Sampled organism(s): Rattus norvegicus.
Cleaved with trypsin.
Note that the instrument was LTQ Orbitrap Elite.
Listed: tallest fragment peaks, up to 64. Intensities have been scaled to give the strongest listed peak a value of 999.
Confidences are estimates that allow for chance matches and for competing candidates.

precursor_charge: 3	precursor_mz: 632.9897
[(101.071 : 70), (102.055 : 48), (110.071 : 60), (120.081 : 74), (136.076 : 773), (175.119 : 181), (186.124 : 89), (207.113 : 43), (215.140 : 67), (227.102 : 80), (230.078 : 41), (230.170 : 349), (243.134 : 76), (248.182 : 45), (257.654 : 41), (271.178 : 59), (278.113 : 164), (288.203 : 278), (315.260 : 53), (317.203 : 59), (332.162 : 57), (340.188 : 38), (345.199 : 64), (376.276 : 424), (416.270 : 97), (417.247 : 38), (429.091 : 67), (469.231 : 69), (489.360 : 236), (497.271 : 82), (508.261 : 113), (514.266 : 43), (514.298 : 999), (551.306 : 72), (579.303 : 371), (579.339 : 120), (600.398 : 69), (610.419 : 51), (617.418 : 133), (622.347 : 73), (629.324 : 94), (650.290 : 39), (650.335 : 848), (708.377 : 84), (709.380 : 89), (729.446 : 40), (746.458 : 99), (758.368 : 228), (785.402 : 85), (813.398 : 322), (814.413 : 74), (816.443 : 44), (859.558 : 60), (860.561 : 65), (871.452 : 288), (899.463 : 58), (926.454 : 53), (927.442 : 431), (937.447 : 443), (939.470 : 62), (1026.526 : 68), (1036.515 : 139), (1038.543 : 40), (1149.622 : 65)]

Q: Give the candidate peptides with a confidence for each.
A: [TMT6plex]-DYAAYNVLEDPELR
Conf.: very high, 99%
Lower-ranked matches: none close

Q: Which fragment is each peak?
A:
y1 +R	175.12
y2 +L	288.20
y3 +E	417.25
y4 +P	514.30
y4(2+)	257.65
y5 +D	629.32
y6 +E	758.37
y7 +L	871.45
b1 +[TMT6plex]-D	345.20
b2 +Y	508.26
b3 +A	579.30
b4 +A	650.34
b5 +Y	813.40
b6 +N	927.44
y2-NH3	271.18
y4-NH3	497.27
a1	317.20
a3	551.31
a5	785.40
LE-CO internal	215.14
PE internal	227.10
LE internal	243.13
YN internal	278.11
PEL internal	340.19
imm. E	102.06
imm. Y	136.08
tag ion	230.17

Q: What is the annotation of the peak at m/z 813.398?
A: It is b5 at m/z 813.398: the first 5 residues (DYAAY), charge 1+.

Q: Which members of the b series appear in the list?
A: b1, b2, b3, b4, b5 and b6.